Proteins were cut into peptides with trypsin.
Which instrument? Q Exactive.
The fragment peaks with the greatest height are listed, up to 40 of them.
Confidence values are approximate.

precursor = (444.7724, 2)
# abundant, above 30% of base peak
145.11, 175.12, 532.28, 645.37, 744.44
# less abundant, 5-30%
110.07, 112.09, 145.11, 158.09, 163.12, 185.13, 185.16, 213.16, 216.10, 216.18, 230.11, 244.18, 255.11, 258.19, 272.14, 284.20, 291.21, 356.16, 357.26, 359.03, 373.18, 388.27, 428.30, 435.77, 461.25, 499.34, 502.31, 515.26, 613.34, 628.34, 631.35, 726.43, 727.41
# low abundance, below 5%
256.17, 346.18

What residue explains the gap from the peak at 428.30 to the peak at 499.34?
The spacing of 71.04 matches alanine (A), whose residue mass is 71.04.

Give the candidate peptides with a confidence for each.
(+144.10)-VIAATNR
Certainty: highly likely
Alternative assignments: (+144.10)-VLAATNR - less likely

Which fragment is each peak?
- y(6), 645.37
- whole tag, 145.11
- y(1), 175.12
- y(5), 532.28
- b(1), 244.18
- b(3), 428.30
- y(2)-NH3, 272.14
- a(1), 216.18
- y(1)-NH3, 158.09
- y(3)-NH3, 373.18
- y(4), 461.25
- b(2), 357.26
- b(4), 499.34
- y(5)-NH3, 515.26
- y(6)-NH3, 628.34
- internal-IA, 185.13
- internal-TN, 216.10
- precursor-H2O(2+), 435.77
- Imm-R-NH3, 112.09
- internal-IAA, 256.17

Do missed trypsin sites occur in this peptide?
It has none.